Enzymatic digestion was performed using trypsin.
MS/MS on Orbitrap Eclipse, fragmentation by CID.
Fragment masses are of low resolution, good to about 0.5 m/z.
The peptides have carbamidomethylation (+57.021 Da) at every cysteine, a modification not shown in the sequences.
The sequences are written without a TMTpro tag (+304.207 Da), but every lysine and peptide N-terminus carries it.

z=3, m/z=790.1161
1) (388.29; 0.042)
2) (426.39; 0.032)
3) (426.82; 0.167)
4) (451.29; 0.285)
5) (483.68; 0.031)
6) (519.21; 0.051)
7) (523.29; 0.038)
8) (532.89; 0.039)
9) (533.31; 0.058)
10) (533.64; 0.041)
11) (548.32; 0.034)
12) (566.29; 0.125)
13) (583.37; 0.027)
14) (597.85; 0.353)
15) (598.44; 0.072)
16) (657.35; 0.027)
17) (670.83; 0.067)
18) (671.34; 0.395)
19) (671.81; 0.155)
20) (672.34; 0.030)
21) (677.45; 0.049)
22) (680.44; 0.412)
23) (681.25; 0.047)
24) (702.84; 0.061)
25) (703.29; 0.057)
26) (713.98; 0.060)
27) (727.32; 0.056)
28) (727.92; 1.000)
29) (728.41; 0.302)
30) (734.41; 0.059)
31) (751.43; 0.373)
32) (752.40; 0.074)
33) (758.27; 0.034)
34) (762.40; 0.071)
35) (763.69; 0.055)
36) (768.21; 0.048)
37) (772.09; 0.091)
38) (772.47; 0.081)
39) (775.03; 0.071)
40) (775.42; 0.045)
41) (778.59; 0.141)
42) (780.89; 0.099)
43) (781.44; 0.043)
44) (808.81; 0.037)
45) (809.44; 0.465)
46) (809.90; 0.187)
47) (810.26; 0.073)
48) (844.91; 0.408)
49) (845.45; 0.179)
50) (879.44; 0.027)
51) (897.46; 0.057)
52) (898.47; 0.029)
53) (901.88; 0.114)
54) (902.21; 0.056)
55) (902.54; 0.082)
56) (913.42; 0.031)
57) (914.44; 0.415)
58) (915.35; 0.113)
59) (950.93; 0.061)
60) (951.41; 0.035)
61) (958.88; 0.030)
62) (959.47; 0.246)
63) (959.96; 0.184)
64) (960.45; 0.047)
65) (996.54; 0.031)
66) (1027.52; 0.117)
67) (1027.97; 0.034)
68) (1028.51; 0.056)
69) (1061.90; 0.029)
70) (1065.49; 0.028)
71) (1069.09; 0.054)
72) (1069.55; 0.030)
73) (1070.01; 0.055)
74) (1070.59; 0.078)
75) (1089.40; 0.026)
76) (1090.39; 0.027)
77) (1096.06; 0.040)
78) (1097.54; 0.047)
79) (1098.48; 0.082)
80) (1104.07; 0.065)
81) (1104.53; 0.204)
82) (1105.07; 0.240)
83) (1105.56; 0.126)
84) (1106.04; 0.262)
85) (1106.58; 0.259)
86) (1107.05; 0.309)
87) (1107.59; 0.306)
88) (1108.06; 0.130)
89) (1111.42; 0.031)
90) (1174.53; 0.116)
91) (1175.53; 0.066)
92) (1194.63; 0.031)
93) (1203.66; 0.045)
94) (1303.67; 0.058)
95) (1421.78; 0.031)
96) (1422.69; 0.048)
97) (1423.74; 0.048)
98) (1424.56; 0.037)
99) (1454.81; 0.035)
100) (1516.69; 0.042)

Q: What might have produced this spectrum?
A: KDNVEFLYANDK
Estimated confidence: very strong
Not ruled out: none close

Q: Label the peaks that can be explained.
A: 426.82: b_2²⁺; 451.29: y_1; 548.32: y_2-H2O; 566.29: y_2; 597.85: b_5²⁺; 671.34: b_6²⁺; 680.44: y_3; 681.25: y_3 M+1; 727.92: b_7²⁺; 734.41: y_4-NH3; 751.43: y_4; 752.40: y_4 M+1; 809.44: b_8²⁺; 844.91: b_9²⁺; 897.46: y_5-NH3; 898.47: y_5-NH3 M+1; 901.88: b_10²⁺; 914.44: y_5; 915.35: y_5 M+1; 959.47: b_11²⁺; 1027.52: y_6; 1174.53: y_7; 1175.53: y_7 M+1; 1194.63: b_5; 1303.67: y_8; 1454.81: b_7; 1516.69: y_10

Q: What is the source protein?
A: Inositol transport system sugar-binding protein (KY5_6625, A0A291QJM0), residues 75 to 86.